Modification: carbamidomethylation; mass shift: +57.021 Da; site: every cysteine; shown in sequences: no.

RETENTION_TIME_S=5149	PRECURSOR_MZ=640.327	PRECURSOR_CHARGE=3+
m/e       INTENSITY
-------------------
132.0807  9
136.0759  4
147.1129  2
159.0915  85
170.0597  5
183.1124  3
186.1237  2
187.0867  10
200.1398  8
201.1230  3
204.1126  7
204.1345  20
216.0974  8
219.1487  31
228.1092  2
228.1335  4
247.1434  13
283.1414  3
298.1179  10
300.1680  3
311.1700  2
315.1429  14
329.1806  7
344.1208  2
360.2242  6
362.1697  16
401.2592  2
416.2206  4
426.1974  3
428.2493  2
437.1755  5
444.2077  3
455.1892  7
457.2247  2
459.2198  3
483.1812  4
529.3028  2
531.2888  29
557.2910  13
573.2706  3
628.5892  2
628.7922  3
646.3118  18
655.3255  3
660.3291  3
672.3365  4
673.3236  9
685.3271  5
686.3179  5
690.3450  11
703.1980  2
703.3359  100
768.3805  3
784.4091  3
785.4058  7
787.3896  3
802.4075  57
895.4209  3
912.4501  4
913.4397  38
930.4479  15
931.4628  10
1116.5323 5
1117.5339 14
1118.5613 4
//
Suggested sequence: VFDLTNIWQVGDGNGVGK
Assignment confidence: firm
Could also be: none
Modified residues: none
Monoisotopic mass: 1917.9585 Da
Matched intensity: 74%
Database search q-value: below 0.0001
Residues whose order the peaks leave open: V1-F2, L4-T5, W8-Q9, G13-N14, G15-V16
Marked peaks:
147.1129: y_1
159.0915: imm W
186.1237: y_2-H2O
200.1398: int. NI-CO
204.1345: y_2
216.0974: int. TN
219.1487: a_2
228.1335: int. NI
247.1434: b_2
300.1680: int. IW
311.1700: int. LTN-H2O
315.1429: y_7-NH3^2
329.1806: int. LTN
344.1208: int. GDGN
360.2242: y_4
362.1697: b_3
444.2077: int. DLTN
457.2247: y_10-NH3^2
531.2888: y_6
646.3118: y_7
672.3365: y_13^2
673.3236: b_6-NH3
685.3271: y_8-H2O
686.3179: y_8-NH3
690.3450: b_6
703.3359: y_8
802.4075: y_9
912.4501: y_10-H2O
913.4397: y_10-NH3
1116.5323: y_11

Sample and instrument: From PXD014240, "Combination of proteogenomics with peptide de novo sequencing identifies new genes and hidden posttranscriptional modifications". Biological source: Sordaria macrospora. Sample conditions: strain: R19027 (wild type); genotype: wild type; genome: PRJNA391581; material: mycelium; time: 7 days; medium: BMM liquid medium; method: trypsin digestion, pH 8. Protein digestion was performed with trypsin.